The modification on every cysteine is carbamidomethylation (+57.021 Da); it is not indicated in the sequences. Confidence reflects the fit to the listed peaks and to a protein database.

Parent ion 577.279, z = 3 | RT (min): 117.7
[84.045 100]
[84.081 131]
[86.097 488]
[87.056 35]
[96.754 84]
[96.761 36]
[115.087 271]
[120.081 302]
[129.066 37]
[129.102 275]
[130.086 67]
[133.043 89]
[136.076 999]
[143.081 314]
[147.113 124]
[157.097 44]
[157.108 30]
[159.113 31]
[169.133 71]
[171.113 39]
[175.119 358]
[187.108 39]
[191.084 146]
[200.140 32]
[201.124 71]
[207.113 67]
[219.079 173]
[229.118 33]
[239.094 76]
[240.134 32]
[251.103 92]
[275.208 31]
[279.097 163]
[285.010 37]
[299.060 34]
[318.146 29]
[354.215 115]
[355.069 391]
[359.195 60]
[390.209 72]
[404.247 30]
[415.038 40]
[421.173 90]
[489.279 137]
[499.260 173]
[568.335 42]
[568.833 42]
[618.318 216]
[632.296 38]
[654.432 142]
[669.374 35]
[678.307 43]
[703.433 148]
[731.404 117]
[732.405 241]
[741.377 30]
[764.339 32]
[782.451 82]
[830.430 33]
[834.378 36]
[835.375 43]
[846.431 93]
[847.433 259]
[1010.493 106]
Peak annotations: 147.113: y1 +K; 275.208: y2 +K; 404.247: y3 +E; 703.433: y6 +SLV; 741.377: y15^2; 129.102: y1-H2O; 130.086: y1-NH3; 84.045: Imm-E-H2O; 84.081: Imm-K-NH3; 86.097: Imm-L/I; 120.081: Imm-F; 133.043: Imm-C(cam)
Sequence: M(+15.99)TGGGFGGCSVSLVEKK
Certainty: 90%
Other contenders: -
Formula: C72H120N20O25S2
Cleavages seen: 5 of 16
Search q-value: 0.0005
Order not shown by the fragments: M1-T2, G3-V11, S12-V14
Probably co-isolated: AAYDIEVNTR, 2+, precursor 576.29. Ions: 143.081: b2; 175.119: y1; 390.209: y3; 421.173: b4; 489.279: y4; 618.318: y5; 731.404: y6; 846.431: y7

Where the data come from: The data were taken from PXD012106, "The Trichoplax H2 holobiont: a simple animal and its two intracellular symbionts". The material is from Trichoplax sp. H2. The protease used was trypsin. Recorded with HCD fragmentation (instrument: Q Exactive).